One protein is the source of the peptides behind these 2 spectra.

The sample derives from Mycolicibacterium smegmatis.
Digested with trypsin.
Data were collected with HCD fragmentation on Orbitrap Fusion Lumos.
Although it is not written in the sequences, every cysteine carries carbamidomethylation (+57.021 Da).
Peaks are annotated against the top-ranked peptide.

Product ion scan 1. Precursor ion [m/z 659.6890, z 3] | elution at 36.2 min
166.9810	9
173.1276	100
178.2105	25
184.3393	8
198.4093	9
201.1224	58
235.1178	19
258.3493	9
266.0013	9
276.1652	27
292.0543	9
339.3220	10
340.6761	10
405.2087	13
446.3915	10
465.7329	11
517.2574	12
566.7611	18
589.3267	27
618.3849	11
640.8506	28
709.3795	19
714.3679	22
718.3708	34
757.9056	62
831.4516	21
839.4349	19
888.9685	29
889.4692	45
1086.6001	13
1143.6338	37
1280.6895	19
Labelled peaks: {"276.1652": "y2", "405.2087": "y3", "589.3267": "y5", "718.3708": "y6", "831.4516": "y7", "1086.6001": "y10", "1143.6338": "y11", "1280.6895": "y12", "640.8506": "y12++", "709.3795": "y13++", "757.9056": "y14++", "839.4349": "y15++", "888.9685": "y16++", "201.1224": "b2", "517.2574": "b10++", "173.1276": "a2", "235.1178": "internal PH", "889.4692": "y16++ isotope"}
Call: TVVYPHHGAALIEAIETR - 0.99

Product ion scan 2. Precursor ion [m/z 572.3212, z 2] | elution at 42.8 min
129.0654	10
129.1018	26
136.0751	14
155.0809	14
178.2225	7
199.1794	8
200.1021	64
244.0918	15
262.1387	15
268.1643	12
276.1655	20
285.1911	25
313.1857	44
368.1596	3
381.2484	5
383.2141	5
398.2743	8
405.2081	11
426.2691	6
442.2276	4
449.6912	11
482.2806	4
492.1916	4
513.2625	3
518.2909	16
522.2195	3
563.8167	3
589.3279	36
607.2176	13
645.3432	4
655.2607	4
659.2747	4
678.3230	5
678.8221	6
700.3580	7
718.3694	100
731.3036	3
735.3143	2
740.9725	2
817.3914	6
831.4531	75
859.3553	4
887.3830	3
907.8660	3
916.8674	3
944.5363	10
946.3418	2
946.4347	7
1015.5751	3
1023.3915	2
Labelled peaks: {"276.1655": "y2", "405.2081": "y3", "518.2909": "y4", "589.3279": "y5", "718.3694": "y6", "831.4531": "y7", "944.5363": "y8", "1015.5751": "y9", "129.0654": "b2", "200.1021": "b3", "313.1857": "b4", "426.2691": "b5", "700.3580": "y6-H2O", "285.1911": "a4", "398.2743": "a5"}
Call: GAALIEAIETR - 0.99

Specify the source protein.
RNA polymerase-binding transcription factor CarD (carD, A0R561).

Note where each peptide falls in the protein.
TVVYPHHGAALIEAIETR (8-25), GAALIEAIETR (15-25).

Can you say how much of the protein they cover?
11% (18 of 162 residues).